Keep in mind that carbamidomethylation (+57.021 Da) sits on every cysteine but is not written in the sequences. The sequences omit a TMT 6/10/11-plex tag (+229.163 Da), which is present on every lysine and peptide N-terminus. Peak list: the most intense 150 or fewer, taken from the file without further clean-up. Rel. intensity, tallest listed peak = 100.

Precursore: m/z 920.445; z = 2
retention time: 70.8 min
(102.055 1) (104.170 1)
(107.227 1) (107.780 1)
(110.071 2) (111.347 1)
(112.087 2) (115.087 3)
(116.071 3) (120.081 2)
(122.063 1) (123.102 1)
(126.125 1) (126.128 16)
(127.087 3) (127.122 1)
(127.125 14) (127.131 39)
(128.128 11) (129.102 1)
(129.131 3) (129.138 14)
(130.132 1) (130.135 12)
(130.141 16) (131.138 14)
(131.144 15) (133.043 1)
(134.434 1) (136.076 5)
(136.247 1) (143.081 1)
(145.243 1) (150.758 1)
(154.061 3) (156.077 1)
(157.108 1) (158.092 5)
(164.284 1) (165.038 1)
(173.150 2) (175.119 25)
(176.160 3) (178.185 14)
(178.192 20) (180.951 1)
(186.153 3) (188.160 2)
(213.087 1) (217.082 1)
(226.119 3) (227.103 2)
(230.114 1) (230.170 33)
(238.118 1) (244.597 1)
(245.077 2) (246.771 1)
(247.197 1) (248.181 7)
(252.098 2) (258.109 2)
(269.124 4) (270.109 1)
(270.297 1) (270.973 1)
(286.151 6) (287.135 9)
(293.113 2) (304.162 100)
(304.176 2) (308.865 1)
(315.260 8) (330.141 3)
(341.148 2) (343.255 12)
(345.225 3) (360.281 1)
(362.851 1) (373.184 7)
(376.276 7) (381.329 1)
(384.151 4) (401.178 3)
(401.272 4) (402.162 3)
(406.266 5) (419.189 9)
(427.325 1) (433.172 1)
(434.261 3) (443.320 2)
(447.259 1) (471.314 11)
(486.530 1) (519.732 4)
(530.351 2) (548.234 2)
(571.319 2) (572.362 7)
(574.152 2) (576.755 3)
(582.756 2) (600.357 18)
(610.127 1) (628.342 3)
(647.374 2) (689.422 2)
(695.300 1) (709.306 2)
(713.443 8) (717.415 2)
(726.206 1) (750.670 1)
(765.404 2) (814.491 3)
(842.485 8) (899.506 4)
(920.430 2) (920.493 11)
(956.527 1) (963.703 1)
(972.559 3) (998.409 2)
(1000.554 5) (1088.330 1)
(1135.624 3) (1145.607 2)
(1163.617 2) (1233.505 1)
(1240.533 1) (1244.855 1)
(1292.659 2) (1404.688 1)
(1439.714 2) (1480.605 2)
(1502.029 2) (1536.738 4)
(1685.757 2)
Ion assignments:
| m/z | ion |
|---|---|
| 102.055 | imm E |
| 112.087 | imm R-NH3 |
| 126.125 | reporter |
| 126.128 | reporter |
| 127.122 | reporter |
| 127.125 | reporter |
| 127.131 | reporter |
| 128.128 | reporter |
| 129.131 | reporter |
| 129.138 | reporter |
| 130.132 | reporter |
| 130.135 | reporter |
| 130.141 | reporter |
| 131.138 | reporter |
| 131.144 | reporter |
| 136.076 | imm Y |
| 157.108 | y1-H2O |
| 158.092 | y1-NH3 |
| 175.119 | y1 |
| 217.082 | int. EN(+0.98)-CO |
| 230.114 | int. QE-CO |
| 230.170 | whole tag |
| 245.077 | int. EN(+0.98) |
| 258.109 | int. QE |
| 286.151 | y2-H2O |
| 287.135 | y2-NH3 |
| 293.113 | int. YE |
| 304.162 | y2 |
| 315.260 | a1 |
| 343.255 | b1 |
| 401.178 | y3-H2O |
| 402.162 | y3-NH3 |
| 419.189 | y3 |
| 443.320 | a2 |
| 471.314 | b2 |
| 548.234 | y4 |
| 572.362 | a3 |
| 600.357 | b3 |
| 713.443 | b4 |
| 814.491 | a5 |
| 842.485 | b5 |
| 899.506 | b6 |
| 972.559 | a7 |
| 998.409 | y8 |
| 1000.554 | b7 |
| 1135.624 | a8 |
| 1145.607 | b8-H2O |
| 1163.617 | b8 |
| 1240.533 | y10 |
| 1292.659 | b9 |
| 1404.688 | b10-NH3 |
| 1480.605 | y12-NH3 |
| 1536.738 | b11 |
Possible peptides:
#1 LQELEGTYEEN(+0.98)ER	99%
Modifications: deamidation on N11; Theoretical neutral mass: 1838.8737 Da; Matched intensity: 70%; Bonds covered: 12 of 12

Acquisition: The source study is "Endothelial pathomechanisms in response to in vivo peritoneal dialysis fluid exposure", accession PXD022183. Species sampled: Homo sapiens. The protein sample was treated with trypsin for digestion. The instrument in this experiment was Q Exactive; ions were fragmented by HCD.